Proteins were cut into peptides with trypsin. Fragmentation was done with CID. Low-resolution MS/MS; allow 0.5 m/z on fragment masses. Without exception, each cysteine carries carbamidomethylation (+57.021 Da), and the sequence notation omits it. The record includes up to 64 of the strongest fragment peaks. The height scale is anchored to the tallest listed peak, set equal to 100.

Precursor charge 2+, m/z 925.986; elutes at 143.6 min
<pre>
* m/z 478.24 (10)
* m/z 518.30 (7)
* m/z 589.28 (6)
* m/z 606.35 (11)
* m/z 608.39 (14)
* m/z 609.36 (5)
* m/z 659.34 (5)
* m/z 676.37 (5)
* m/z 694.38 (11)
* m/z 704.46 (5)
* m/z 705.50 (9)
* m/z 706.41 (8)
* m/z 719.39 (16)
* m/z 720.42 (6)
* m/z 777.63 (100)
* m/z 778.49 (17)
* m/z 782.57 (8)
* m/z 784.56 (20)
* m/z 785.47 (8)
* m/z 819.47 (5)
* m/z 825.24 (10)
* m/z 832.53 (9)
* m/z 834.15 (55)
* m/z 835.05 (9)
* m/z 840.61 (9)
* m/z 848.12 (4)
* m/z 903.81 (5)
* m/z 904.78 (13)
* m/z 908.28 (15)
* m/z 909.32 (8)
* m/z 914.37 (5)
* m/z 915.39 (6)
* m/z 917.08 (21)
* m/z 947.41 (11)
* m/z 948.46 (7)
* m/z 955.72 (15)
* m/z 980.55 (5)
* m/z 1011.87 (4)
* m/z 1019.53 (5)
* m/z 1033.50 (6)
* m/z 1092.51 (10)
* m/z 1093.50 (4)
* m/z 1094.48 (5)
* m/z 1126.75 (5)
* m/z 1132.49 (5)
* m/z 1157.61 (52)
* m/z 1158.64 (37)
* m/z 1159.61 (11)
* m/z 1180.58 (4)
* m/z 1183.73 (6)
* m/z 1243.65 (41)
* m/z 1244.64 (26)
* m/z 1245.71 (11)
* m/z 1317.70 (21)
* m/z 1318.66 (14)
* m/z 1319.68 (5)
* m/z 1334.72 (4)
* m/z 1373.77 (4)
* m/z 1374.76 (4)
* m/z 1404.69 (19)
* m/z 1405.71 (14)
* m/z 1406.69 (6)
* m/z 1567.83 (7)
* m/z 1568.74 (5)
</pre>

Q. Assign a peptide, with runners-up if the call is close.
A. IAVYSCPLDILQTETK
P(correct): 90%

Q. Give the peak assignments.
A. 834.15: y14++, 1157.61: y10, 1158.64: y10 M+1, 1317.70: y11, 917.08: p-H2O++, 784.56: y13++, 1404.69: y12, 719.39: y6, 1318.66: y11 M+1, 1405.71: y12 M+1, 694.38: b6, 1245.71: b11, 606.35: y5, 947.41: y8, 478.24: y4, 832.53: y7, 948.46: y8 M+1, 1567.83: y13, 720.42: y6 M+1, 589.28: y5-NH3, 1132.49: b10, 659.34: y11++, 676.37: b6-H2O, 1568.74: y13 M+1, 1019.53: b9, 1373.77: b12, 1374.76: b12 M+1

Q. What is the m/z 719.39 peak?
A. m/z 719.39, ion y6, the last 6 residues (LQTETK), charge 1+.

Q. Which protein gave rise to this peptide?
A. T-complex protein 1 subunit theta (CGI_10002375, K1R0S3), residues 459 to 474 (shared; other genes: 3).

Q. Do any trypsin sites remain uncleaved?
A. Zero missed sites.